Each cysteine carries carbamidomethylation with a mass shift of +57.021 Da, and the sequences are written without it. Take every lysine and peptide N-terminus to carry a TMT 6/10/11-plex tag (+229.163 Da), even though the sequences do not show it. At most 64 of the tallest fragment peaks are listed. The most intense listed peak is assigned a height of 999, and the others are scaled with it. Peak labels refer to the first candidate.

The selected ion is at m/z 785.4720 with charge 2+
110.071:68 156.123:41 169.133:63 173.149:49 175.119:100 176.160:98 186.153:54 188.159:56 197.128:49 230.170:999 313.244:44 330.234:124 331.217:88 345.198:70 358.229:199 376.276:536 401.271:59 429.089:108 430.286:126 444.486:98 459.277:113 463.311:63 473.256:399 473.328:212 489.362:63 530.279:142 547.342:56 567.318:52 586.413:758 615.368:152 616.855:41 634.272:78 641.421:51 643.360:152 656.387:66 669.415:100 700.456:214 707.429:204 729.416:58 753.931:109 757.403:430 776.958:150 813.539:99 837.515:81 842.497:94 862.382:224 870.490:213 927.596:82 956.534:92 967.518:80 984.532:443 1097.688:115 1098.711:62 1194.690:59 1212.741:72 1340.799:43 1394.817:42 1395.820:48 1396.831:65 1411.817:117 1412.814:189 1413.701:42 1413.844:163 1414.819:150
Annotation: 230.170: tag ion, 586.413: y3, 376.276: y1, 984.532: b7, 757.403: b5, 473.256: b2, 700.456: y4, 870.490: b6, 358.229: b1, 643.360: b4, 615.368: a4, 776.958: precursor-NH3²⁺, 530.279: b3, 330.234: a1, 1097.688: y8, 813.539: y5, 842.497: a6, 956.534: a7, 489.362: y2
Assignment: QDGLNLNPLK [99%]
Theoretical neutral mass: 1568.9292 Da
Precursor mass error: +0.2 ppm
From protein: Protein CMSS1 (Cmss1, Q5FVR6)
Location: 219-228
Observed mass: 1568.929 Da
Stretches of unproven order: none

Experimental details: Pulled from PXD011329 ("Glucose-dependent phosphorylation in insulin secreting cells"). The biological material was derived from Rattus norvegicus. Sample details: strain: INS-1E; material: cell lysate; medium: Krebs-Ringer bicarbonate HEPES buffer; multiplexed conditions: high glucose 16.7 mM and low glucose 2.5 mM at 5, 30 and 60 min. Digestion of the proteins employed trypsin. The mass spectrometer was LTQ Orbitrap Elite.